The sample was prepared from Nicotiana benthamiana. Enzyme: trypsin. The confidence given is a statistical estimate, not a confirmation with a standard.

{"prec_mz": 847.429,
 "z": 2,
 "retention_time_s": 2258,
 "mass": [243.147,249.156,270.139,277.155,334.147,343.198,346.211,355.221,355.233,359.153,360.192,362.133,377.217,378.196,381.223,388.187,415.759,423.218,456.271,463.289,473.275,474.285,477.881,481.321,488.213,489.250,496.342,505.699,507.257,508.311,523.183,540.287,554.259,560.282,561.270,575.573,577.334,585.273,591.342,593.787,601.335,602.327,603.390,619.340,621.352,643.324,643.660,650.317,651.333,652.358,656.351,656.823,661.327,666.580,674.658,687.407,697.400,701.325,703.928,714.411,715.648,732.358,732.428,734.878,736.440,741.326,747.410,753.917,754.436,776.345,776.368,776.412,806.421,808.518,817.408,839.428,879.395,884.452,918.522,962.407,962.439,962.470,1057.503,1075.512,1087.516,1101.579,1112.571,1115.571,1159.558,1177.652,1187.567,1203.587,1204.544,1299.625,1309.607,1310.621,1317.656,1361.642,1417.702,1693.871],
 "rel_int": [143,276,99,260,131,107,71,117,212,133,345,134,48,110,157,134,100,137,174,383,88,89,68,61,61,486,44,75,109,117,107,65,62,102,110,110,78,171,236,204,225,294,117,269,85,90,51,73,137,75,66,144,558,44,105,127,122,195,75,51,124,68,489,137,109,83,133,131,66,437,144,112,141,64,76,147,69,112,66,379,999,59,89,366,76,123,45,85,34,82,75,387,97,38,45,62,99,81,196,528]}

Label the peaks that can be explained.
489.250 y4+
560.282 y5+ +A
661.327 y6+ +T
776.345 y7+ +D
962.439 y8+ +W
1075.512 y9+ +I
1203.587 y10+ +Q
1417.702 y12+ +TL
277.155 b2+ +LY
378.196 b3+ +T
619.340 b5+ +LQ
732.428 b6+ +I
918.522 b7+ +W
643.324 y6-H2O+
1057.503 y9-H2O+
593.787 y10-NH3++
1299.625 y11-NH3+
650.317 y11-NH3++
360.192 b3-H2O+
473.275 b4-H2O+
601.335 b5-H2O+
602.327 b5-NH3+
714.411 b6-H2O+
249.156 a2+
343.198 internal TLQ
355.233 internal LQI

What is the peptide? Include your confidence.
LYTLQIWDTAGQER [0.99]